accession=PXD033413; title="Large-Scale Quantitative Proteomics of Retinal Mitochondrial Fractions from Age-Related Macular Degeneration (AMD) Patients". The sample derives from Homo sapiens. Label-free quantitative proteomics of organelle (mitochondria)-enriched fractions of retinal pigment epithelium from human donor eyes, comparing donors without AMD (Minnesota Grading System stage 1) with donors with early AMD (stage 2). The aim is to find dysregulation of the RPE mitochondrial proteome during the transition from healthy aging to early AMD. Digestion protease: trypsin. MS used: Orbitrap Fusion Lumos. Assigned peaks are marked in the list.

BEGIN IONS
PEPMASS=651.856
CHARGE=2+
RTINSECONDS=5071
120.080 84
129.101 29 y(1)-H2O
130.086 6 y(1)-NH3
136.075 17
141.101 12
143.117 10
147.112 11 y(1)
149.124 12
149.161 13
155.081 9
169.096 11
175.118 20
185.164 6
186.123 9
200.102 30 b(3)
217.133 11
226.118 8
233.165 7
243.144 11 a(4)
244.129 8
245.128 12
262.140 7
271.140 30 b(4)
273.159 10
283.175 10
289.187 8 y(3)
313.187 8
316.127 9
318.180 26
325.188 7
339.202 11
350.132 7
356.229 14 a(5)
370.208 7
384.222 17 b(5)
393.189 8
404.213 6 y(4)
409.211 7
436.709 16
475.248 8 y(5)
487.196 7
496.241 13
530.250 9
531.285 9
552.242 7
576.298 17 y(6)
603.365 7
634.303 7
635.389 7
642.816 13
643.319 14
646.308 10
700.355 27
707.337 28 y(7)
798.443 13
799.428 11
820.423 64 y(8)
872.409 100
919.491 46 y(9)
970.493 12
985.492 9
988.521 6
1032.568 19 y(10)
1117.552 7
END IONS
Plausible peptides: {"GAAALVLMTADAAK": 0.99}
Mods: none | Formula: C56H99N15O18S | Calculated monoisotopic mass: 1301.7013 Da | Share of listed intensity explained: 34% | Bonds covered: 10 of 13 | Organism: Homo sapiens | Neutral mass: 1301.697 Da | Specificity: one end was not made by the enzyme